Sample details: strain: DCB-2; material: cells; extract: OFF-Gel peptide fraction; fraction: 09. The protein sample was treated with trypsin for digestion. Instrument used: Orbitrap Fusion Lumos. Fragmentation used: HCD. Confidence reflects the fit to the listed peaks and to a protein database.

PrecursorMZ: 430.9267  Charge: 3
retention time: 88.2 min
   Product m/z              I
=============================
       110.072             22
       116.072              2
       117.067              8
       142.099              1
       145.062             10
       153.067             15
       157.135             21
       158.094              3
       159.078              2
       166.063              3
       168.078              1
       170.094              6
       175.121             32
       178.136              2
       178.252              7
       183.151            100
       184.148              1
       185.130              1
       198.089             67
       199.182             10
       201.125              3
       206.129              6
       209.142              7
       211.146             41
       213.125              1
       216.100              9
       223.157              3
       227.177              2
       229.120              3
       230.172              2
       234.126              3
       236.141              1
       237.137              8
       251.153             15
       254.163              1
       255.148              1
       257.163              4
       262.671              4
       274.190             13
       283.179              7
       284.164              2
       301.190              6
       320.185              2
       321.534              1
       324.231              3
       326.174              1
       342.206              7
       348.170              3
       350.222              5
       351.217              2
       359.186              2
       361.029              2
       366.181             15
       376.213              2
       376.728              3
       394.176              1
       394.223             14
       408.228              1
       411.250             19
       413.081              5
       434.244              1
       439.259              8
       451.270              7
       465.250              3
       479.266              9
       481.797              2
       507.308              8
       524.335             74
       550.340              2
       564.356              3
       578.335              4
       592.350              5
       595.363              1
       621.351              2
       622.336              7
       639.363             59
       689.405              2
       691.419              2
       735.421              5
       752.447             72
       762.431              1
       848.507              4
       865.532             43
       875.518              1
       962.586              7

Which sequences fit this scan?
GSAIPLIDLHVR 99%

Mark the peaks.
183.151: int. IP-CO, 524.335: y4, 752.447: y6, 198.089: b3-H2O, 639.363: y5, 865.532: y7, 211.146: int. IP, 175.121: y1, 110.072: immonium H, 157.135: int. AI-CO, 411.250: y3, 251.153: int. LH, 366.181: int. DLH, 394.223: y3-NH3, 274.190: y2, 199.182: int. LI-CO, 145.062: b2, 479.266: int. IDLH, 216.100: b3, 117.067: a2, 237.137: int. HV, 439.259: int. PLID, 507.308: y4-NH3, 622.336: y5-NH3, 342.206: int. LID, 962.586: y8, 209.142: int. HV-CO, 206.129: y3++, 350.222: int. LHV, 735.421: y6-NH3, 257.163: y2-NH3, 262.671: y4++, 848.507: y7-NH3, 465.250: int. DLHV, 223.157: int. LH-CO, 158.094: y1-NH3, 229.120: int. ID, 376.728: y6++, 201.125: int. ID-CO, 324.231: int. IPL, 320.185: y5++, 227.177: int. LI, 481.797: y8++, 159.078: int. SA, 689.405: int. PLIDLH, 621.351: y5-H2O, 185.130: int. AI, 408.228: b5-H2O

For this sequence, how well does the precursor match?
The calculated value is m/z 430.9225, and the resulting error is +9.8 ppm.

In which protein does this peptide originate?
CheW protein (Dhaf_4120, B8FTN7), residues 49 to 60.